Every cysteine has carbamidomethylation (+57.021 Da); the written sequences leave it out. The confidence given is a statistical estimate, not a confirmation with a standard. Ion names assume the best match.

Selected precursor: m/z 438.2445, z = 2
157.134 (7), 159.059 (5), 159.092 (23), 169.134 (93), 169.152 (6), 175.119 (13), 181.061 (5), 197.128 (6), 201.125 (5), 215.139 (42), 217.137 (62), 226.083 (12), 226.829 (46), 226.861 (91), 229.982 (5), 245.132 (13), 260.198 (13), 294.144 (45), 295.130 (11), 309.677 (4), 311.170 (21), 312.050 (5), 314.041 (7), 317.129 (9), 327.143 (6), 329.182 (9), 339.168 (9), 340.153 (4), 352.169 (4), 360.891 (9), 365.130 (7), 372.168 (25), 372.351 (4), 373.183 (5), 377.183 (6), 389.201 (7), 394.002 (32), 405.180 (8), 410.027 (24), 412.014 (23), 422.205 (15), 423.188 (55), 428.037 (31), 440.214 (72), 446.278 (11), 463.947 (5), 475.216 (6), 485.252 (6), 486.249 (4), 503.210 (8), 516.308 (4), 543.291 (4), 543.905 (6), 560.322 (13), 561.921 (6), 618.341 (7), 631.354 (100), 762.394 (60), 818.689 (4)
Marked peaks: y2 = 260.198, y3 = 446.278, y4 = 560.322, y5 = 631.354, y6 = 762.394, b2 = 245.132, y4-NH3 = 543.291, a2 = 217.137, int MAN = 317.129, int ANW = 372.168, int ANWL = 485.252, int MANW = 503.210, W immonium = 159.092
Proposed peptide: LMANWLK 95%
PTMs: none | Molecular formula: C41H66N10O9S | Calculated mass: 874.4735 Da | Explained intensity: 30% | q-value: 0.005 | From protein: Phosphohistidine phosphatase SixA (sixA, P76502) | Protein positions: 33-39 | Organism: Escherichia coli | Order not fixed by the main ion series: L6-K7

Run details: Biological source: Escherichia coli. Sample details: material: cells. Peptides were generated by digestion with trypsin. MS2 fragmentation method: HCD.